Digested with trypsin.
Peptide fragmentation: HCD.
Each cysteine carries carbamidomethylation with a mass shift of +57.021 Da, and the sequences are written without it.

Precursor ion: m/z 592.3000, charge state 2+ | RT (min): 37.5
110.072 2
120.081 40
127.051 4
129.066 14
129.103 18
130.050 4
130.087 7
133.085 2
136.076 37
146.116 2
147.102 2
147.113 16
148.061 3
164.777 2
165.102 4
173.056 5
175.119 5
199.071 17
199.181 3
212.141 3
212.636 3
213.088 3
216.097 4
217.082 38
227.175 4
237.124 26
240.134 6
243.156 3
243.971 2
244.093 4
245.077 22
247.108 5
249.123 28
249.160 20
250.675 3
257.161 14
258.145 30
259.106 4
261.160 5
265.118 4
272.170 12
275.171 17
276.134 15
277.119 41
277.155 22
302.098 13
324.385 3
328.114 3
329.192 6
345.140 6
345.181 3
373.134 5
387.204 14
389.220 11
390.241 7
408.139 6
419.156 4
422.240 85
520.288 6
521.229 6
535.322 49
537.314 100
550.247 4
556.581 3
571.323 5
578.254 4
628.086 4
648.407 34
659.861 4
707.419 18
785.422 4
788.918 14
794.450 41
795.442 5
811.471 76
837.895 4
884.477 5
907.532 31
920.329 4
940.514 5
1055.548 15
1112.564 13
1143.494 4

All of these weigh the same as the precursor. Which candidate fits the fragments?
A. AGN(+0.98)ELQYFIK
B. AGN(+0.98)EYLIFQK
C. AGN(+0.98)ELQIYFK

AGN(+0.98)EYLIFQK, listed as B.

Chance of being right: 90%
Annotation: y3 = 422.240 | y6 = 811.471 | y4 = 535.322 | y6-NH3 = 794.450 | imm F = 120.081 | N(+0.98)E-CO internal = 217.082 | imm Y = 136.076 | y5 = 648.407 | y2-NH3 = 258.145 | N(+0.98)E internal = 245.077 | YL internal = 277.155 | YL-CO internal = 249.160 | y1-H2O = 129.103 | y2 = 275.171 | y1 = 147.113 | FQ internal = 276.134 | y8 = 1055.548 | b2 = 129.066 | y2-H2O = 257.161 | GN(+0.98)E internal = 302.098 | y9 = 1112.564 | IFQ internal = 389.220 | YLI internal = 390.241 | y1-NH3 = 130.087 | N(+0.98)EY internal = 408.139 | a4 = 345.140 | y7 = 940.514 | GN(+0.98) internal = 173.056 | b4 = 373.134 | IF internal = 261.160 | b3 = 244.093 | LI internal = 227.175 | a3 = 216.097 | LI-CO internal = 199.181